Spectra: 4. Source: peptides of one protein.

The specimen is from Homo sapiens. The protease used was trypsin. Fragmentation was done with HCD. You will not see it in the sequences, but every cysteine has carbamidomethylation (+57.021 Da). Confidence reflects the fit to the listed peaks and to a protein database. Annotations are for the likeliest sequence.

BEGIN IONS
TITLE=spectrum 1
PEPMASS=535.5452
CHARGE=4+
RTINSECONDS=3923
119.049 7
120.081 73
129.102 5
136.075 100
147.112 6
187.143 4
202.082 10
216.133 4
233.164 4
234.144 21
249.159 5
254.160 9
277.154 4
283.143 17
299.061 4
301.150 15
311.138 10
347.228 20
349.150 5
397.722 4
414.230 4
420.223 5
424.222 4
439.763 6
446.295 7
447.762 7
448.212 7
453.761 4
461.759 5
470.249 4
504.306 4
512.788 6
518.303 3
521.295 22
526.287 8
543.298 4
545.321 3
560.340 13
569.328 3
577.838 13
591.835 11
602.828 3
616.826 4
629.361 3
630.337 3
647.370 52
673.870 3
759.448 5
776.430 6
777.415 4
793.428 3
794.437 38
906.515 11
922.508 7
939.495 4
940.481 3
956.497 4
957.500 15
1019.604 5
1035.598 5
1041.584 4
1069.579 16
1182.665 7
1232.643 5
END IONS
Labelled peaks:
ion	m/z
imm. F	120.081
y1-H2O	129.102
imm. Y	136.075
y1	147.112
int. SN	202.082
y2-H2O	216.133
y2	234.144
int. IY-CO	249.159
b2	254.160
int. IY	277.154
int. YF-CO	283.143
int. SNV	301.150
int. YF	311.138
y3	347.228
int. FSN	349.150
y7²⁺	397.722
int. SNVI	414.230
int. IYF	424.222
y4	446.295
b7²⁺	461.759
y8-H2O²⁺	470.249
b8-H2O²⁺	526.287
b4	545.321
y5	560.340
b9²⁺	591.835
y6-H2O	629.361
y6-NH3	630.337
y6	647.370
b6	759.448
y7-H2O	776.430
y7-NH3	777.415
y7	794.437
b7	922.508
y8-H2O	939.495
y8-NH3	940.481
y8	957.500
a8	1041.584
b8	1069.579
b9	1182.665
Rank 1: RPKYTIYFIYFSNVISK
Estimated confidence: very strong
Alternative assignments: none close

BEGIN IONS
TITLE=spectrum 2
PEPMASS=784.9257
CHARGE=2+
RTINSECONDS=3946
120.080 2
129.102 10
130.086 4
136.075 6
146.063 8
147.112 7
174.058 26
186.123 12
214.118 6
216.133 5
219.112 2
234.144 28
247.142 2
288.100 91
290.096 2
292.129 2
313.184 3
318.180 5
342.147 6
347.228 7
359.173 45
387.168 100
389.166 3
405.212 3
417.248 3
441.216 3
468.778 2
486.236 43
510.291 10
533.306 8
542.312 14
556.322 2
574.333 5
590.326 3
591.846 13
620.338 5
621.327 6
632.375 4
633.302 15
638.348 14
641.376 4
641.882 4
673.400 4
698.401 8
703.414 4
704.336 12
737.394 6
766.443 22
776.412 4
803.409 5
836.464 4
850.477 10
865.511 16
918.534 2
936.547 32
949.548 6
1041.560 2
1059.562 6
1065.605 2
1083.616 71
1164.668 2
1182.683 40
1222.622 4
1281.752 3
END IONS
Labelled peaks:
ion	m/z
imm. F	120.080
y1-H2O	129.102
y1-NH3	130.086
imm. Y	136.075
a1	146.063
y1	147.112
b1	174.058
int. NV-CO	186.123
int. NV	214.118
y2-H2O	216.133
int. FA	219.112
y2	234.144
int. VF	247.142
b2	288.100
int. QY	292.129
int. NVV	313.184
int. VFA	318.180
y3	347.228
a3	359.173
b3	387.168
int. QYI	405.212
int. VVFA	417.248
y8²⁺	468.778
b4	486.236
y4	510.291
y9-H2O²⁺	533.306
y9²⁺	542.312
y10²⁺	591.846
y5-H2O	620.338
y5-NH3	621.327
y11-H2O²⁺	632.375
b5	633.302
y5	638.348
y11²⁺	641.376
y11²⁺ isotope	641.882
y12²⁺	698.401
b6	704.336
y6	766.443
p-NH3²⁺	776.412
b7	803.409
y7	865.511
y8-H2O	918.534
y8	936.547
b9-H2O	1041.560
b9	1059.562
y9-H2O	1065.605
y9	1083.616
y10-H2O	1164.668
y10	1182.683
b10	1222.622
y11	1281.752
Rank 1: [+42.0106]-MNVVFAVKQYISK
Estimated confidence: very strong
Alternative assignments: none close

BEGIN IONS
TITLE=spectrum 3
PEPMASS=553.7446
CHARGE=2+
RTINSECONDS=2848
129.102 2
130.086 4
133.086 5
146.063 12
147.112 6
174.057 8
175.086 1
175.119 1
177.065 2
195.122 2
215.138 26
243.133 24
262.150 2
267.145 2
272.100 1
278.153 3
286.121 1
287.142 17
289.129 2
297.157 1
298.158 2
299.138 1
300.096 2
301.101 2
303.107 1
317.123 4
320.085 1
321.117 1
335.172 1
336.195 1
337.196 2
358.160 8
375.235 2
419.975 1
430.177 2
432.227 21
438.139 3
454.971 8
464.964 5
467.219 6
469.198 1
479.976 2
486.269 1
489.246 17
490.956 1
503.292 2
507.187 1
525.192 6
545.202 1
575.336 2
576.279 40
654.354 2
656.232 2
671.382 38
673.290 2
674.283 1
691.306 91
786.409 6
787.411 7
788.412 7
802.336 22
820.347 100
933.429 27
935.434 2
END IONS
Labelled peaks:
ion	m/z
y1-H2O	129.102
y1-NH3	130.086
a1	146.063
y1	147.112
b1	174.057
int. IE-CO	215.138
int. IE	243.133
y2	278.153
int. PGM	286.121
b2	287.142
y3	335.172
int. IED	358.160
y4	432.227
y9²⁺	467.219
y5	489.246
y6	576.279
y7-H2O	673.290
y7-NH3	674.283
y7	691.306
y8-H2O	802.336
y8	820.347
y9	933.429
Rank 1: [+42.0106]-MIEDSGPGMK
Estimated confidence: very strong
Alternative assignments: none close

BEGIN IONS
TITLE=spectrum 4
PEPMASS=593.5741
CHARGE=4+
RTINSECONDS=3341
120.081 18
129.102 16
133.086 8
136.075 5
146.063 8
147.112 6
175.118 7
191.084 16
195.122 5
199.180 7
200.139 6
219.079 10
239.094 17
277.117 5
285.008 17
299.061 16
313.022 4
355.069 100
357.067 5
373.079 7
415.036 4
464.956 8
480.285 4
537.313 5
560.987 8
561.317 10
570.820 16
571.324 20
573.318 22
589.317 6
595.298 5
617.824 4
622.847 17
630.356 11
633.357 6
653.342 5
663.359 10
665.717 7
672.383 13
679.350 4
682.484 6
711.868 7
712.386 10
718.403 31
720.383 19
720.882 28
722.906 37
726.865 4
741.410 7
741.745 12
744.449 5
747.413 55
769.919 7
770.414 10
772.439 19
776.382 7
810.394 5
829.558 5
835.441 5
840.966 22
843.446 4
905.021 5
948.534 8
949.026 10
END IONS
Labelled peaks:
ion	m/z
y1	175.118
a2	191.084
b2	219.079
y8²⁺	480.285
y15³⁺	560.987
y15³⁺ isotope	561.317
y10²⁺	573.318
p-NH3⁴⁺	589.317
y11²⁺	622.847
y18³⁺	665.717
y12²⁺	672.383
y20³⁺	718.403
y13²⁺	722.906
y21³⁺	747.413
y14²⁺	772.439
b8-H2O	810.394
y15²⁺	840.966
y16²⁺	905.021
y17²⁺	948.534
Rank 1: MSGTVSKHVTVVGELSRLVSER
Estimated confidence: very strong
Alternative assignments: none close

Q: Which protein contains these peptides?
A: Vacuolar protein sorting-associated protein 45 (VPS45, Q9NRW7).

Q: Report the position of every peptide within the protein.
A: MNVVFAVKQYISK (1-13), MIEDSGPGMK (14-23), RPKYTIYFIYFSNVISK (88-104), MSGTVSKHVTVVGELSRLVSER (324-345).

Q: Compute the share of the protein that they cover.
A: Sequence coverage is 11% (62 of 570 residues).